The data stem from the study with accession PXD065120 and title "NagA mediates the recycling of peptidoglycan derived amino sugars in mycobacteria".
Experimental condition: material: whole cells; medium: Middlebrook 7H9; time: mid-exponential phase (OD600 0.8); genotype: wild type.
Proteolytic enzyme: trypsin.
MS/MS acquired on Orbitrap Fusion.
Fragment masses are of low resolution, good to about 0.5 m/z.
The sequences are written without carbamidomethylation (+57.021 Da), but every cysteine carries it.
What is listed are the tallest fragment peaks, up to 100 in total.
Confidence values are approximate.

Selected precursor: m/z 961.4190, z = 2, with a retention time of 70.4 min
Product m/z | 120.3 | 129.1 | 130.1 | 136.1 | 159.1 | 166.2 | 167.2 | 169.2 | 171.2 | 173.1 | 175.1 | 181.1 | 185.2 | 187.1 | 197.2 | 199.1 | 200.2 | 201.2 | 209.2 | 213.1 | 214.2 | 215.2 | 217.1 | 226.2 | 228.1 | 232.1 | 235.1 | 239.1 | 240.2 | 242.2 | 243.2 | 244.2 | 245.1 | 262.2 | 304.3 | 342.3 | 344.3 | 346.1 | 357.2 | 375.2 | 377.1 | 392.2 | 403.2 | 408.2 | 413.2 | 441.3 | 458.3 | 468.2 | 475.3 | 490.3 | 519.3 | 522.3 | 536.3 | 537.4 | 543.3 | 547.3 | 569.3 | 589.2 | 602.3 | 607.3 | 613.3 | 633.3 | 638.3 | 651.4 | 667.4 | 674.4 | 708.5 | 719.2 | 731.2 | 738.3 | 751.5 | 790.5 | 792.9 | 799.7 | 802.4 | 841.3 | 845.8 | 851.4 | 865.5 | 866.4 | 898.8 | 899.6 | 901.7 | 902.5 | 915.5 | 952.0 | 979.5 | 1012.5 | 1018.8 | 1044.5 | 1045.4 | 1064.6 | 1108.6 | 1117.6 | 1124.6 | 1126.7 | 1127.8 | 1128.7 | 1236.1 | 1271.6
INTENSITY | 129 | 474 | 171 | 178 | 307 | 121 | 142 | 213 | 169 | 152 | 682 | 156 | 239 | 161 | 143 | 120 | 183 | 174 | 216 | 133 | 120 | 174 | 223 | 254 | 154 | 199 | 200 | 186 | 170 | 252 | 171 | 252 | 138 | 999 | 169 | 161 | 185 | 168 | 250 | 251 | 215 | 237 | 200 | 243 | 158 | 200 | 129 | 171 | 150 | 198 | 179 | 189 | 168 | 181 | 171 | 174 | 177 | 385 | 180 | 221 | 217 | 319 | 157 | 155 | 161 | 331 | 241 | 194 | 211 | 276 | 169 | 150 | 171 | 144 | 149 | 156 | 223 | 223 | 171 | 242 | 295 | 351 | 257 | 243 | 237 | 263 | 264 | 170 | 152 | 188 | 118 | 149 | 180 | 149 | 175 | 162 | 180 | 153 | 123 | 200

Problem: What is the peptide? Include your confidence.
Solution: TGTDFEYELQMAQM(+15.99)NK, probability 0.99

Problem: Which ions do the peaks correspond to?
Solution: y1-18 = 129.1, Imm-Y = 136.1, b2 = 159.1, a3 = 232.1, b3-18 = 242.2, b4-18 = 357.2, b4 = 375.2, y3 = 408.2, y8(2+) = 490.3, y4-17 = 519.3, b5 = 522.3, y4 = 536.3, y5-18 = 589.2, y5 = 607.3, b6-18 = 633.3, b6 = 651.4, y6 = 738.3, y7 = 866.4, y8 = 979.5, y9 = 1108.6, y10 = 1271.6

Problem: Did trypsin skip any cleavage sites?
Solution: No missed sites.

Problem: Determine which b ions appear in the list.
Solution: b2, b4, b5 and b6.

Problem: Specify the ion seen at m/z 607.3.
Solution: The peak at m/z 607.3 belongs to y5, i.e. the last 5 residues (AQMNK), charge 1+.

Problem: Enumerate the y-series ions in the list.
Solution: y3, y4, y5, y6, y7, y8, y9 and y10.